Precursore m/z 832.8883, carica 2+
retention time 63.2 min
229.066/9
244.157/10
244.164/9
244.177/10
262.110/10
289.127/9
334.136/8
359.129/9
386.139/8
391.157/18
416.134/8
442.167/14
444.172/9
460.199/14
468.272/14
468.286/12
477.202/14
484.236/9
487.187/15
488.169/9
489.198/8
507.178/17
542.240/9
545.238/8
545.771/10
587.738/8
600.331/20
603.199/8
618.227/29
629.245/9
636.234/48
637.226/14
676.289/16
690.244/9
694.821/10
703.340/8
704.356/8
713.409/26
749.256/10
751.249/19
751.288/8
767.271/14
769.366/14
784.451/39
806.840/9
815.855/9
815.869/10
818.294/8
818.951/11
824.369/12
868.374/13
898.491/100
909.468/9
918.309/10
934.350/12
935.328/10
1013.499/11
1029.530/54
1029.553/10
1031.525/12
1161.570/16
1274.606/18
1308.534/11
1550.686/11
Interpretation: ENFNMMNALDQLPK 0.99
Modified residues: none; Matched intensity: 49%; Bond coverage: 8 of 13; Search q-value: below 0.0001; Neutral mass: 1663.762 Da
What each peak is: 244.164 = y2; 600.331 = y5; 713.409 = y6; 784.451 = y7; 898.491 = y8; 1029.530 = y9; 1274.606 = y11; 391.157 = b3; 636.234 = b5; 767.271 = b6; 1308.534 = b11; 468.286 = y4-NH3; 487.187 = b4-H2O; 488.169 = b4-NH3; 618.227 = b5-H2O; 749.256 = b6-H2O; 934.350 = b8-H2O; 935.328 = b8-NH3; 824.369 = parent-NH3 2+

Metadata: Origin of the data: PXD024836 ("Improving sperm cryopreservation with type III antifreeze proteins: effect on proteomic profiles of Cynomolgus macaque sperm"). Recorded for this sample: organism: Macaca fascicularis; material: sperm. Protease: trypsin. The instrument used was timsTOF Pro.